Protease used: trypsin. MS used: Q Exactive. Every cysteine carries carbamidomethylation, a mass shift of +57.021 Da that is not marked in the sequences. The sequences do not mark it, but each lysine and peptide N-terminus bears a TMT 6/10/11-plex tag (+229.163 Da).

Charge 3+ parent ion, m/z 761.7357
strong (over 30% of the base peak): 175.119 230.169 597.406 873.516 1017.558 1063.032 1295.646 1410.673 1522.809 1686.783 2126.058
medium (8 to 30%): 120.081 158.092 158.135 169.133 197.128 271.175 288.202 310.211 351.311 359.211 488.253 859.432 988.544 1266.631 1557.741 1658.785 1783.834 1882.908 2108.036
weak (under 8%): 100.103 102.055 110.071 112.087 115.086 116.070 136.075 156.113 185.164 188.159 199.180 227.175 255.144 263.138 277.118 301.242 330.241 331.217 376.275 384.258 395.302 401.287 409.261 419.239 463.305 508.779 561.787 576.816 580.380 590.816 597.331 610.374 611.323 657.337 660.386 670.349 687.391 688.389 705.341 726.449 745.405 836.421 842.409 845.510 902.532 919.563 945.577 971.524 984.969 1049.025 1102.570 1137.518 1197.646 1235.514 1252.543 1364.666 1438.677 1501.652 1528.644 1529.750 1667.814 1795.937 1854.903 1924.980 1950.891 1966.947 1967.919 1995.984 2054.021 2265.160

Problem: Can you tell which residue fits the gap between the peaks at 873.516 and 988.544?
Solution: gap=115.028; residue=aspartate (D); residue mass=115.027

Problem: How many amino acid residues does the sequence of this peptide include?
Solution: Peptide length = 15 residues.

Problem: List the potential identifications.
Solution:
  EEKGDYDDFEPVLLR (confidence 99%)

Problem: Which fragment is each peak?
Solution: 1017.558 = b5 | 1410.673 = b8 | 175.119 = y1 | 1686.783 = b10 | 597.406 = y5 | 1295.646 = b7 | 230.169 = cleaved tag | 873.516 = y7 | 1266.631 = y10 | 988.544 = y8 | 1557.741 = b9 | 120.081 = imm F | 1783.834 = b11 | 359.211 = b1 | 197.128 = internal PV | 1882.908 = b12 | 169.133 = internal PV-CO | 158.092 = y1-NH3 | 488.253 = b2 | 1658.785 = a10 | 271.175 = y2-NH3 | 310.211 = internal PVL | 288.202 = y2 | 102.055 = imm E | 384.258 = y3-NH3 | 331.217 = a1 | 1529.750 = a9 | 401.287 = y3 | 112.087 = imm R-NH3 | 1795.937 = y13 | 590.816 = b6++ | 136.075 = imm Y | 199.180 = internal LL-CO | 227.175 = internal LL | 1438.677 = y12 | 726.449 = y6 | 845.510 = b3 | 580.380 = y5-NH3 | 1854.903 = a12 | 1924.980 = y14 | 902.532 = b4 | 1995.984 = b13 | 277.118 = internal FE | 971.524 = y8-NH3

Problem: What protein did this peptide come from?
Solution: Gelsolin-like domain-containing protein (NEMVEDRAFT_v1g177729, A7RGU9), residues 262 to 276.

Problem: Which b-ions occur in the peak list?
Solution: b1, b2, b3, b4, b5, b6, b7, b8, b9, b10, b11, b12 and b13.

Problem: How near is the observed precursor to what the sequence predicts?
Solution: Calculated m/z 761.7352 implies an error of +0.7 ppm.

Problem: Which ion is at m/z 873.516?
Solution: It is y7 at m/z 873.516: the last 7 residues (FEPVLLR), charge 1+.